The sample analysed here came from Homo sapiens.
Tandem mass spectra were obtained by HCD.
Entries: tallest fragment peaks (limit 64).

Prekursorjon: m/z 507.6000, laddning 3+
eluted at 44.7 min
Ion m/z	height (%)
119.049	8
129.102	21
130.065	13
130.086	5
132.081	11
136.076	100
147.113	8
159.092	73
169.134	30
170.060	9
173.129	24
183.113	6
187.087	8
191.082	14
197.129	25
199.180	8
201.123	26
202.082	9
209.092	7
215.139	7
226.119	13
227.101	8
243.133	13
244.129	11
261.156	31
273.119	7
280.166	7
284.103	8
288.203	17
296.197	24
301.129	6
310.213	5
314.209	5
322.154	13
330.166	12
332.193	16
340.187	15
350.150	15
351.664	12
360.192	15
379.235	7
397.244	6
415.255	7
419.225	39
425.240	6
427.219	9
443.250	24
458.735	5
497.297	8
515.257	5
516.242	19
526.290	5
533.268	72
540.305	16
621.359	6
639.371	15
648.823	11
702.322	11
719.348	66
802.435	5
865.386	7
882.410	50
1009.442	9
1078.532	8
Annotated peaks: {"147.113": "y1", "261.156": "y2", "332.193": "y3", "419.225": "y4", "533.268": "y5", "719.348": "y6", "882.410": "y7", "1078.532": "y9", "201.123": "b2", "314.209": "b3", "443.250": "b4", "540.305": "b5", "639.371": "b6", "802.435": "b7", "129.102": "y1-H2O", "130.086": "y1-NH3", "244.129": "y2-NH3", "515.257": "y5-H2O", "516.242": "y5-NH3", "702.322": "y6-NH3", "351.664": "y6-NH3^2+", "865.386": "y7-NH3", "183.113": "b2-H2O", "296.197": "b3-H2O", "425.240": "b4-H2O", "621.359": "b6-H2O", "173.129": "a2", "415.255": "a4", "169.134": "int. PV-CO", "197.129": "int. PV", "202.082": "int. NS", "209.092": "int. EP-H2O", "215.139": "int. LE-CO", "227.101": "int. EP", "243.133": "int. LE", "273.119": "int. NSA", "301.129": "int. WN", "322.154": "int. YW-CO", "330.166": "int. SLE", "340.187": "int. LEP", "350.150": "int. YW", "360.192": "int. PVY", "427.219": "int. SLEP", "136.076": "imm. Y", "159.092": "imm. W"}
Ranked matches: {"LSLEPVYWNSANK": "90%"}
Mods: none
Intensity explained: 84%
Protein match: Ephrin-B3 (EFNB3, Q15768)
Protein positions: 28-40
Taxon: Homo sapiens
Order taken from the database: L1-S2